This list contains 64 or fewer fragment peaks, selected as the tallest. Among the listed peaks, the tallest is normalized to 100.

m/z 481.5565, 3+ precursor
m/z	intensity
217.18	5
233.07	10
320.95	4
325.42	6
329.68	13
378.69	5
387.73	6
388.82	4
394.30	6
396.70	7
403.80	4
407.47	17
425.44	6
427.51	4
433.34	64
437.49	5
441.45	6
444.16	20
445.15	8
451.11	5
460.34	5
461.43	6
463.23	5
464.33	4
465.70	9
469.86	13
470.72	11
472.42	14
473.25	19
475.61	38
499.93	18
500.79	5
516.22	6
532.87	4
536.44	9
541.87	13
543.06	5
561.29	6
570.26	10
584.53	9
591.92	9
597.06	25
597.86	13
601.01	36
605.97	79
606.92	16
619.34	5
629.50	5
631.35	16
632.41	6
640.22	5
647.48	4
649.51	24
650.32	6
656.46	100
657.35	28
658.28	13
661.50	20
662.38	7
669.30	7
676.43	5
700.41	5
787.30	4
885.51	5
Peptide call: MTQEFHVYMTR (0.99)
PTMs: none | Theoretical neutral mass: 1441.6482 Da | Bonds covered: 7 of 10 | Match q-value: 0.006 | Protein match: Aspartate aminotransferase (KP509_02G087300, A0A8T2VC47) | Protein positions: 399-409
Ion assignments: 570.26: y4+ | 669.30: y5+ | 403.80: y6++ | 541.87: y8++ | 605.97: y9++ | 656.46: y10++ | 233.07: b2+ | 387.73: b6++ | 584.53: b9++ | 473.25: b4-NH3+ | 475.61: precursor-H2O+++

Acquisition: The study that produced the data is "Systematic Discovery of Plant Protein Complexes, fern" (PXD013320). Sample: Ceratopteris richardii. Recorded for this sample: run type: fraction series; material: frond extract; extract: native extract, size exclusion chromatography. Digestion protease: trypsin. MS/MS acquired on Orbitrap Fusion. Fragment m/z values are accurate only to about 0.5.